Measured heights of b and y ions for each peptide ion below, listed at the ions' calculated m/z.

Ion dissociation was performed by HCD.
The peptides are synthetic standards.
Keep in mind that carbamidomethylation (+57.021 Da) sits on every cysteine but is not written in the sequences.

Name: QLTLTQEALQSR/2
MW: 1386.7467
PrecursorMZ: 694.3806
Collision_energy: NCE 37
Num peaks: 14
175.119 200 y1
242.150 669 b2
262.151 190 y2
343.198 210 b3
390.210 200 y3
503.294 200 y4
523.285 10 y9 2+
574.331 539 y5
703.373 470 y6
831.432 539 y7
932.480 999 y8
1045.564 420 y9
1146.611 809 y10
1259.695 60 y11

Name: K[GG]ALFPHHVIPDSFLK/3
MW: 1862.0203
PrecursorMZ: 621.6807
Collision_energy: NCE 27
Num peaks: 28
147.113 290 y1
204.136 30 y3 2+
260.197 170 y2
314.182 260 b2
353.692 40 y6 2+
404.727 40 b6 2+
427.266 250 b3
473.256 430 b7 2+
494.297 360 y4
522.791 410 b8 2+
528.298 829 y9 2+
574.335 250 b4
579.333 350 b9 2+
596.827 280 y10 2+
645.354 739 y11 2+
706.377 769 y6
718.888 350 y12 2+
728.888 170 b12 2+
775.430 999 y13 2+
802.423 260 b13 2+
808.446 549 b6
810.948 649 y14 2+
819.461 629 y7
858.965 160 b14 2+
918.529 529 y8
945.505 50 b7
1055.588 210 y9
1157.658 140 b9

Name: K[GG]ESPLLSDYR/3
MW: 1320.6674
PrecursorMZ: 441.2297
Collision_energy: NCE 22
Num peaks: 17
175.119 20 y1
270.624 90 y4 2+
278.640 90 b4 2+
327.166 120 y5 2+
335.182 40 b5 2+
338.182 350 y2
372.188 40 b2
391.724 40 b6 2+
432.235 70 y7 2+
453.209 160 y3
459.220 150 b3
540.241 999 y4
556.273 230 b4
653.325 500 y5
669.357 949 b5
766.409 20 y6
782.441 80 b6

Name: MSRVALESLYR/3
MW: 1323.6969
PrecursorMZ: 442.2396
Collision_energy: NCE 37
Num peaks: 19
175.119 519 y1
219.080 20 b2
237.628 20 b4 2+
273.147 30 b5 2+
338.182 589 y2
375.181 320 b3
451.266 280 y3
474.249 200 b4
538.298 999 y4
545.286 879 b5
553.819 30 y9 2+
597.336 290 y10 2+
658.370 340 b6
667.341 470 y5
780.425 80 y6
787.413 100 b7
851.462 60 y7
874.445 30 b8
950.531 40 y8

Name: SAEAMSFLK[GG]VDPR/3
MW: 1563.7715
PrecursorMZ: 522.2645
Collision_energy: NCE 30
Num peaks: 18
159.076 200 b2
175.119 30 y1
272.172 999 y2
288.119 60 b3
359.156 30 b4
364.706 20 y5 2+
387.199 40 y3
421.248 20 y6 2+
486.267 70 y4
494.782 10 y7 2+
538.298 20 y8 2+
603.819 10 y9 2+
639.337 20 y10 2+
703.858 10 y11 2+
728.405 100 y5
841.489 70 y6
988.557 40 y7
1075.589 60 y8

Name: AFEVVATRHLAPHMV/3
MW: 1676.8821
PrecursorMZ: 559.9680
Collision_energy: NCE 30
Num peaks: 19
118.086 140 y1
219.113 709 b2
249.127 210 y2
348.155 410 b3
386.186 180 y3
447.224 110 b4
483.238 480 y4
506.272 70 b9 2+
531.287 60 y9 2+
554.276 200 y5
566.806 450 y10 2+
598.333 120 b11 2+
616.340 619 y11 2+
665.874 619 y12 2+
715.389 180 b13 2+
730.396 999 y13 2+
803.930 60 y14 2+
804.419 100 y7
1195.658 80 b11

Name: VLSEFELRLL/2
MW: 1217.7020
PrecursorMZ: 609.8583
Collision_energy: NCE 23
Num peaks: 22
132.102 40 y1
213.160 470 b2
245.186 140 y2
300.192 80 b3
395.745 20 y6 2+
401.287 90 y3
429.234 60 b4
487.769 140 b8 2+
503.782 110 y8 2+
514.371 120 y4
544.311 100 b9 2+
560.324 70 y9 2+
576.303 30 b5
643.414 170 y5
705.345 30 b6
790.482 290 y6
818.429 20 b7
919.525 120 y7
974.531 140 b8
1006.557 999 y8
1087.615 30 b9
1119.641 60 y9

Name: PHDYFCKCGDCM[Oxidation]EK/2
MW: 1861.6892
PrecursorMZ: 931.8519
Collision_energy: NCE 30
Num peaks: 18
235.119 999 b2
350.146 440 b3
513.209 190 b4
583.221 400 y4
660.278 210 b5
755.270 170 y6
814.796 240 y12 2+
820.308 160 b6
858.799 100 b13 2+
883.326 549 y13 2+
915.300 240 y7
948.403 150 b7
1043.396 140 y8
1203.426 170 y9
1280.482 290 b10
1350.495 200 y10
1513.558 240 y11
1628.585 280 y12

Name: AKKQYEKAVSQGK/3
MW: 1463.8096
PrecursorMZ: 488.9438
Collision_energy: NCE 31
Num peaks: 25
147.113 100 y1
200.139 170 b2
204.134 120 y2
328.234 40 b3
359.216 100 y7 2+
374.703 20 b6 2+
419.225 240 y4
438.751 250 b7 2+
456.293 40 b4
474.269 180 b8 2+
505.269 40 y9 2+
518.293 250 y5
523.803 80 b9 2+
567.319 20 b10 2+
569.299 160 y10 2+
589.330 440 y6
631.349 40 b11 2+
633.346 999 y11 2+
659.859 60 b12 2+
697.394 110 y12 2+
717.425 120 y7
748.399 100 b6
846.468 30 y8
1009.531 70 y9
1137.590 40 y10

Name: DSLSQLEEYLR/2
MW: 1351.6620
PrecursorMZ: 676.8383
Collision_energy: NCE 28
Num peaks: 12
175.119 190 y1
203.066 220 b2
288.203 60 y2
316.150 70 b3
403.182 100 b4
451.266 100 y3
580.309 320 y4
644.325 60 b6
709.352 509 y5
822.436 649 y6
950.494 450 y7
1037.526 999 y8

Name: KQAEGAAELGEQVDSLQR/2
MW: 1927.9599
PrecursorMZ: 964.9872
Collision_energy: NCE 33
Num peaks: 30
175.119 216 y1
257.161 162 b2
303.178 108 y2
328.198 189 b3
416.262 54 y3
457.241 162 b4
503.294 999 y4
514.262 54 b5
585.299 189 b6
618.321 270 y5
656.336 189 b7
717.389 135 y6
785.379 243 b8
845.448 270 y7
898.463 216 b9
900.940 27 y17 2+
955.484 54 b10
974.490 162 y8
1031.512 918 y9
1084.527 81 b11
1144.596 675 y10
1212.585 27 b12
1273.638 459 y11
1311.654 27 b13
1344.675 486 y12
1415.713 162 y13
1426.681 81 b14
1472.734 459 y14
1601.777 162 y15
1672.814 243 y16

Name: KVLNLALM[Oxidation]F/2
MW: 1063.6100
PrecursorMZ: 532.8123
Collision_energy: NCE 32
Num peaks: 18
166.086 460 y1
228.171 40 b2
284.694 20 b5 2+
313.122 539 y2
320.213 180 b6 2+
341.255 90 b3
376.755 50 b7 2+
426.206 90 y3
450.273 20 b8 2+
455.298 40 b4
497.243 30 y4
568.382 260 b5
610.327 20 y5
639.419 719 b6
724.370 10 y6
752.503 999 b7
837.454 10 y7
899.538 160 b8